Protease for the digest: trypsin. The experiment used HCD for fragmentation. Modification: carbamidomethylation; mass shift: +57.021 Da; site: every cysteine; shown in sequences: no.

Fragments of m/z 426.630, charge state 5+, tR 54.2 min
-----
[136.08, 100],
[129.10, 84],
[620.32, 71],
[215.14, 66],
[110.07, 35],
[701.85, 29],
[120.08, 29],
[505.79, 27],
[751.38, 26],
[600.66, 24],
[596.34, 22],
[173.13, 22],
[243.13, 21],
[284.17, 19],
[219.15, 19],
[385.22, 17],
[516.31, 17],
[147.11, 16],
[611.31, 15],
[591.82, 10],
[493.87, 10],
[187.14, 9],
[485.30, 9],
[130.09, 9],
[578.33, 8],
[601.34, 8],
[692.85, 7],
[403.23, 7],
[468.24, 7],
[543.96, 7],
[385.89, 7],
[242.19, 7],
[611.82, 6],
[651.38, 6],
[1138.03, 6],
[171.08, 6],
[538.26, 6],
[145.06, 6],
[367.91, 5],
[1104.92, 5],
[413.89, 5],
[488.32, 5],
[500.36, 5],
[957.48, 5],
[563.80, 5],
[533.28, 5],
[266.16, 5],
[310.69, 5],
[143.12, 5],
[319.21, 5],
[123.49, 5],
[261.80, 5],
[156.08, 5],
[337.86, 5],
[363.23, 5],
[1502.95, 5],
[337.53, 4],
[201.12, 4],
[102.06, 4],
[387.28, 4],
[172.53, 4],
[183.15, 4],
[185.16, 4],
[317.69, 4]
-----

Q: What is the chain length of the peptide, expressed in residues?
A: The peptide is 20 residues long.

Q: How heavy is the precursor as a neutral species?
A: Computed: 2128.114 Da. Method: (m/z − 1.00728) × 5.

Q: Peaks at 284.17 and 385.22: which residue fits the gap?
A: The spacing comes out at 101.05. That corresponds to threonine (T), residue mass 101.05.

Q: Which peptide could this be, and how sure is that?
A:
#1 LESGLKVYGGDDRIGALTHK (probable, 90%)

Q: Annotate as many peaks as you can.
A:
136.08  Y immonium
129.10  y1-H2O
620.32  y12^2+
215.14  a2
110.07  H immonium
701.85  y13^2+
505.79  y9^2+
751.38  y14^2+
600.66  y17^3+
243.13  b2
284.17  y2
385.22  y3
147.11  y1
611.31  y12-H2O^2+
591.82  y11^2+
130.09  y1-NH3
692.85  y13-H2O^2+
468.24  y13^3+
543.96  y15^3+
242.19  int. LK
145.06  int. SG
413.89  y12^3+
266.16  y2-H2O
337.86  y9^3+ M+1
337.53  y9^3+
102.06  E immonium

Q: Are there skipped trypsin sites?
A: 2: after K6 and R13.

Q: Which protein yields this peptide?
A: Hydroxyacylglutathione hydrolase, mitochondrial (HAGH, Q16775), residues 117 to 136.